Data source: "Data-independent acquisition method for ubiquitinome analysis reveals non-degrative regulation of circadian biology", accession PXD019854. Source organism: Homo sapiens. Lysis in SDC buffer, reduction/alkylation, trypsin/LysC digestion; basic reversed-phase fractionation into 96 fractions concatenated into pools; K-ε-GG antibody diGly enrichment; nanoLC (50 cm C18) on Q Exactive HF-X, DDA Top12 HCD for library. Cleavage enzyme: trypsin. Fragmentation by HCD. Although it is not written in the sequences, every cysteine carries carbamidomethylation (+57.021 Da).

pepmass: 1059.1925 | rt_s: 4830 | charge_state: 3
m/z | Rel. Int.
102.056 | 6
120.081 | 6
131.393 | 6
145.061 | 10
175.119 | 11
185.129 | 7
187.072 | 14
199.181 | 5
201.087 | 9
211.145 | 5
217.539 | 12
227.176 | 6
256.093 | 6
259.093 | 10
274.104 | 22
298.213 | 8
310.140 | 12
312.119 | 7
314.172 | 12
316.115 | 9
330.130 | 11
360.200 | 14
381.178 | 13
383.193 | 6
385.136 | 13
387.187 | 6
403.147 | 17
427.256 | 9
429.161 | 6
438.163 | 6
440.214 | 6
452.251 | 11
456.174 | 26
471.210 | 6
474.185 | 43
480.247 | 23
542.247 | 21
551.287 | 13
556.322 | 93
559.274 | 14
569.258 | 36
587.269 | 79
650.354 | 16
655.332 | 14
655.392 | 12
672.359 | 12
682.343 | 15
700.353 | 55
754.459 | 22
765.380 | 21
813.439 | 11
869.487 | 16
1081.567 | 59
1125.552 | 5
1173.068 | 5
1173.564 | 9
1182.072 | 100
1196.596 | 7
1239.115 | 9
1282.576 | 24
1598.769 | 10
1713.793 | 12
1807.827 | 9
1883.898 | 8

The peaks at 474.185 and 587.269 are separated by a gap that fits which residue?
A gap of 113.084 fits leucine or isoleucine (L/I), residue mass 113.084.

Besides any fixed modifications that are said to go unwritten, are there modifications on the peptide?
The answer is yes: a diglycine remnant of ubiquitin on K18.

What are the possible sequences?
SGEEALIIPPDAVAVDCK[+114.0429]DPDDVVPVGQR
How sure: 99%

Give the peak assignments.
imm E (102.06) | b2 (145.06) | y1 (175.12) | AL internal (185.13) | GE internal (187.07) | LI-CO internal (199.18) | EA internal (201.09) | IP internal (211.15) | LI internal (227.18) | b3-H2O (256.09) | EE internal (259.09) | b3 (274.10) | ALI internal (298.21) | PPD internal (310.14) | EEA-H2O internal (312.12) | EAL internal (314.17) | GEE internal (316.12) | EEA internal (330.13) | y3 (360.20) | PPDA internal (381.18) | PDAV internal (383.19) | b4-H2O (385.14) | b4 (403.15) | EALI internal (427.26) | b5-H2O (456.17) | b5 (474.19) | PPDAV internal (480.25) | PPDAVA internal (551.29) | y5 (556.32) | a6 (559.27) | b6-H2O (569.26) | b6 (587.27) | y6 (655.39) | a7 (672.36) | b7-H2O (682.34) | b7 (700.35) | y7 (754.46) | b8 (813.44) | y8 (869.49) | y10 (1081.57) | y21-H2O^2 (1173.07) | y21-NH3^2 (1173.56) | y21^2 (1182.07) | y11 (1196.60) | y13 (1598.77) | y14 (1713.79) | y16 (1883.90)

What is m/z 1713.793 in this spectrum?
The signal at m/z 1713.793 is annotated y14: the last 14 residues (DCKDPDDVVPVGQR), charge 1+.

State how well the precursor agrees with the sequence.
The error is +1.7 ppm, given a calculated m/z of 1059.1907.

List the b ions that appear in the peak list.
b2, b3, b4, b5, b6, b7 and b8.

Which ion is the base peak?
The peak at m/z 1182.072 belongs to y21^2, i.e. the last 21 residues (PPDAVAVDCKDPDDVVPVGQR), charge 2+.